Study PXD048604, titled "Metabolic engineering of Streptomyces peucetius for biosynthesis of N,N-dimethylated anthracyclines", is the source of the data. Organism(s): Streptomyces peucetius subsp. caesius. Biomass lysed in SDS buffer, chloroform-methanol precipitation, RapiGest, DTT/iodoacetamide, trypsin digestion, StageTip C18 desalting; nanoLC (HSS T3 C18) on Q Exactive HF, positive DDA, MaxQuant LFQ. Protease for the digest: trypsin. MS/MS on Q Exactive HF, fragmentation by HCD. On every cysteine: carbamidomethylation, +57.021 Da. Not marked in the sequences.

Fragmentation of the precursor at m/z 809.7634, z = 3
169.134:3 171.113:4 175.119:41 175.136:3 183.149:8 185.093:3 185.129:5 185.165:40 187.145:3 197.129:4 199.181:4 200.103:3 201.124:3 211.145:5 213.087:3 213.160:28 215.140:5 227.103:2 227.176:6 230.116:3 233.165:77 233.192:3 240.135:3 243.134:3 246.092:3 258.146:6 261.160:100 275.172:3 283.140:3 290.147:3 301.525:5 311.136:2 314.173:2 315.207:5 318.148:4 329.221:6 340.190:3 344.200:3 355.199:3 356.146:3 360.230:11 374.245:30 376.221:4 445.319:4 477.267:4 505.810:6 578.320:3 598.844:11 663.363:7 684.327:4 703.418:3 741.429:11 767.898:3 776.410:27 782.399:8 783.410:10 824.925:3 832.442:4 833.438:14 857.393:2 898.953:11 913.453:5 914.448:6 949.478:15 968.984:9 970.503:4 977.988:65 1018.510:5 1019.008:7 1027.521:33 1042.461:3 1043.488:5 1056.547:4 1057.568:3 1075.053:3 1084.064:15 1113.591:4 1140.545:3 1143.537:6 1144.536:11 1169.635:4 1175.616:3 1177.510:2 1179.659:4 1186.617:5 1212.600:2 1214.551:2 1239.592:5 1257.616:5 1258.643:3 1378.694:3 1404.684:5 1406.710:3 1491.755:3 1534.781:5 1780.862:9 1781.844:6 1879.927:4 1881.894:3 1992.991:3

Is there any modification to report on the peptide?
No, there is none to report.

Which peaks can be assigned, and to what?
y1 (175.119); int LL-CO (199.181); int EL-CO (215.140); int PE (227.103); int LL (227.176); a2 (233.165); int VGT-H2O (240.135); int EL (243.134); int MN (246.092); int VGT (258.146); b2 (261.160); y2 (290.147); int PEE (356.146); b3 (374.245); y8²⁺ (505.810); y10²⁺ (598.844); y11²⁺ (663.363); y6 (741.429); y13-NH3²⁺ (767.898); y13²⁺ (776.410); y14-NH3²⁺ (824.925); y14²⁺ (833.438); y15²⁺ (898.953); y16²⁺ (949.478); y17-H2O²⁺ (968.984); y17²⁺ (977.988); y18-H2O²⁺ (1018.510); y18-NH3²⁺ (1019.008); y18²⁺ (1027.521); y19-H2O²⁺ (1075.053); y19²⁺ (1084.064); y10-NH3 (1179.659); y13-NH3 (1534.781); y16-H2O (1879.927)

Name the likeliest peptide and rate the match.
FLLVGTMNPEEGELRPQLLDR
Posterior probability: 99%
Probable second peptide in the scan: VIFLTEMGFTTTQK (2+), giving b2 (213.160); y2 (275.172); b3 (360.230); y3 (376.221); y4 (477.267); y8 (913.453); y10 (1143.537)